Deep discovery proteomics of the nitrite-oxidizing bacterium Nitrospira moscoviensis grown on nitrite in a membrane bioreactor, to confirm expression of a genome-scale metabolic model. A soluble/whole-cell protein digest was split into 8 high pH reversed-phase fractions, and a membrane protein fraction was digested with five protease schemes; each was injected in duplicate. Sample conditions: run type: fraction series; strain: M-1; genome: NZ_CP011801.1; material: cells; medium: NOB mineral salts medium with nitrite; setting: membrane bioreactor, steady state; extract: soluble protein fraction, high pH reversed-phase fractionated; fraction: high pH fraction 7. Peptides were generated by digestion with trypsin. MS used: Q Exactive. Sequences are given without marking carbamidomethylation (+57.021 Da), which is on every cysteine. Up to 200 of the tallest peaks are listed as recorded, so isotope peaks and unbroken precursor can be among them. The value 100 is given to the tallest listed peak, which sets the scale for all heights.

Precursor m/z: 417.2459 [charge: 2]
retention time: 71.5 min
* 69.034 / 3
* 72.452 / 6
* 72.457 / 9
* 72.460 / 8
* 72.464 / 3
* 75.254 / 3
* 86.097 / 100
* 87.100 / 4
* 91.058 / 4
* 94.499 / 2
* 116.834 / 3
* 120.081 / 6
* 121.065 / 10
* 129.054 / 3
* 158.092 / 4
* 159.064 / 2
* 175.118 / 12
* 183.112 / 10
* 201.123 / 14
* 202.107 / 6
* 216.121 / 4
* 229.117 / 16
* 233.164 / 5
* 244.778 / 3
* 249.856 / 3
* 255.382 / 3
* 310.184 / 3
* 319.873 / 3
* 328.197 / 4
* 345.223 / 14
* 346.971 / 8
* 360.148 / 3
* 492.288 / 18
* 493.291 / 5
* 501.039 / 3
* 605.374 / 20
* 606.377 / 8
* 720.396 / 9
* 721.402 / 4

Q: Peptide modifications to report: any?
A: Nope.

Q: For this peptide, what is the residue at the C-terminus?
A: R, arginine.

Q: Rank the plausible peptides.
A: LDLFGLR
How sure: 99%

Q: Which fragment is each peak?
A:
86.097  immonium L/I
87.100  immonium L/I iso1
120.081  immonium F
158.092  y1-17
175.118  y1
201.123  a2
229.117  b2
328.197  y3-17
345.223  y3
492.288  y4
493.291  y4 iso1
605.374  y5
606.377  y5 iso1
720.396  y6
721.402  y6 iso1

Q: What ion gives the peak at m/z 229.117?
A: m/z 229.117 is due to b2, that is, the first 2 residues (LD), charge 1+.